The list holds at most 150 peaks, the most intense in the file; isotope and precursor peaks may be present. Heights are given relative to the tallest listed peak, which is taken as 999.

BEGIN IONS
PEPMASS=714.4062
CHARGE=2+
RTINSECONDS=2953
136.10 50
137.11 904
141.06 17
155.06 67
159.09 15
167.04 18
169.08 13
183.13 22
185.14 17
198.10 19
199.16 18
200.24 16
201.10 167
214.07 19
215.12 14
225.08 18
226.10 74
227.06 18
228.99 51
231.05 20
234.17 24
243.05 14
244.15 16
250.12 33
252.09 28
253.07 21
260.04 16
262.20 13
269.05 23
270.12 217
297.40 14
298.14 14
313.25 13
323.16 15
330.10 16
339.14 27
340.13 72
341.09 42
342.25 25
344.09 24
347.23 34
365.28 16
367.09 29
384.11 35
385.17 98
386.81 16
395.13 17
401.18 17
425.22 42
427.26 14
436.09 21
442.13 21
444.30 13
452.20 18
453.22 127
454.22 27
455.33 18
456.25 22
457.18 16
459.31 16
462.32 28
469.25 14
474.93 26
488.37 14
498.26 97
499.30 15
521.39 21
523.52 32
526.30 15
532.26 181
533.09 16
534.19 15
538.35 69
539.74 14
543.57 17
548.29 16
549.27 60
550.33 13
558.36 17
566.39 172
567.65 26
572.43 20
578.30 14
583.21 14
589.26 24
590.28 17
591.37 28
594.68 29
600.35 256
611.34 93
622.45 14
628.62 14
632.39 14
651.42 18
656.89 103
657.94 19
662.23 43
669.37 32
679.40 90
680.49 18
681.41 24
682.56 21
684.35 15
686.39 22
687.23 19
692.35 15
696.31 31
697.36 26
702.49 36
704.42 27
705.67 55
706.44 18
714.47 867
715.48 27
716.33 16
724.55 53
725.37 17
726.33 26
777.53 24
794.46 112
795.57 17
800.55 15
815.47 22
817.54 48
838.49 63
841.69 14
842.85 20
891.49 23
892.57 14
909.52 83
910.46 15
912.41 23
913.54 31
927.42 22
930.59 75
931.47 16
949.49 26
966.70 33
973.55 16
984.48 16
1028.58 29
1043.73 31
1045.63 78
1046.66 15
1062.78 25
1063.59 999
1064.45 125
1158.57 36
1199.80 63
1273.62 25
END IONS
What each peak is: 155.06 y1 +K[Label:13C(6)15N(2)], 270.12 y2 +D, 385.17 y3 +D, 498.26 y4 +I, 611.34 y5 +L, 724.55 y6 +L, 838.49 y7 +N, 1063.59 y9 +PQ, 532.26 y9(2+), 1199.80 y10 +K[Label:13C(6)15N(2)], 600.35 y10(2+), 656.89 y11(2+) +L, 462.32 b4, 704.42 b6 +QN, 817.54 b7 +L, 930.59 b8 +L, 1043.73 b9 +I, 1158.57 b10 +D, 1273.62 b11 +D, 137.11 y1-H2O, 252.09 y2-H2O, 367.09 y3-H2O, 949.49 y8-NH3, 1045.63 y9-H2O, 347.23 b3-H2O, 686.39 b6-H2O, 913.54 b8-NH3, 201.10 a2, 499.30 y4 iso1, 725.37 y6 iso1, 931.47 b8 iso1, 1046.66 y9-H2O iso1, 1064.45 y9 iso1
Peptide call: DLK[Label:13C(6)15N(2)]PQNLLIDDK[Label:13C(6)15N(2)]
Match probability: 99%
Runners-up: none in contention
Modified residues: a heavy SILAC label on K3 and a heavy SILAC label on K12; Formula: C50[13C]12H106N12[15N]4O21; Theoretical neutral mass: 1426.8002 Da; Matched intensity: 51%; Cleavages seen: 11 of 11; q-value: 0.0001; Measured neutral mass: 1426.798 Da; Order not fixed by the main ion series: none

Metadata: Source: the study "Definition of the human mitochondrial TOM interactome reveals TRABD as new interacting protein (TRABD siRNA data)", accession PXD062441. The sample under study is from Homo sapiens. The sample: strain: HEK293 Flp-In T-REx; material: whole cell lysate; medium: SILAC DMEM high glucose with 10% dialyzed FBS; time: 72 h after siRNA transfection; silac mix: TRABD siRNA versus non-targeting siRNA. Protein digestion was performed with trypsin. The instrument in this experiment was Orbitrap Ascend; ions were fragmented by HCD. Fragment masses are of low resolution, good to about 0.5 m/z.